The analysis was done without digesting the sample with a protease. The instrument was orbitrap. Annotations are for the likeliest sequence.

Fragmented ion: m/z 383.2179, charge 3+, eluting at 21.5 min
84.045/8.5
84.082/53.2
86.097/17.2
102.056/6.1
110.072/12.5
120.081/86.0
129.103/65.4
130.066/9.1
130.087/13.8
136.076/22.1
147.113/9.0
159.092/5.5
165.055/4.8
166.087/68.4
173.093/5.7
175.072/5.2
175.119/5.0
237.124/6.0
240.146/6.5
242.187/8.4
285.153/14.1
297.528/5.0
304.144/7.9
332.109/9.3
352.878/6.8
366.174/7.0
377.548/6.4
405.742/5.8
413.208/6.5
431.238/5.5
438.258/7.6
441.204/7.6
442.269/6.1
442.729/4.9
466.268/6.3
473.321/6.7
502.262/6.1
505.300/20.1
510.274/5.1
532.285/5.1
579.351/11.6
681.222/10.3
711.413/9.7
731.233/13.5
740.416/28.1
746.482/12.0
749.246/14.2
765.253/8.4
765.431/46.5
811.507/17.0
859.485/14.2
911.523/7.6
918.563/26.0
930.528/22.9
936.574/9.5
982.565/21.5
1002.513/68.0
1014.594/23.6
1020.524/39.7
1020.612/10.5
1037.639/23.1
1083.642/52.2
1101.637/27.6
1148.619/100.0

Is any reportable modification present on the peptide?
Yes, the peptide bears oxidation on M1.

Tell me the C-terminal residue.
Phenylalanine (F).

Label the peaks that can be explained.
y1 +F = 166.087, y2 +A = 237.124, y4 +KT = 466.268, y5 +L = 579.351, b2 +M[Oxidation]R = 304.144, b3 +H = 441.204, b4^2 +K = 285.153, b6^2 +LK = 405.742, b7 +T = 911.523, b8 +A = 982.565, b2-CH4SO = 240.146, b4-CH4SO = 505.300, b6-CH4SO = 746.482, b8-CH4SO = 918.563, a3 = 413.208, p-NH3^3 = 377.548, immonium K-NH3 = 84.082, immonium L/I = 86.097, immonium H = 110.072, immonium F = 120.081

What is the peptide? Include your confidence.
M[Oxidation]RHKLKTAF (99%)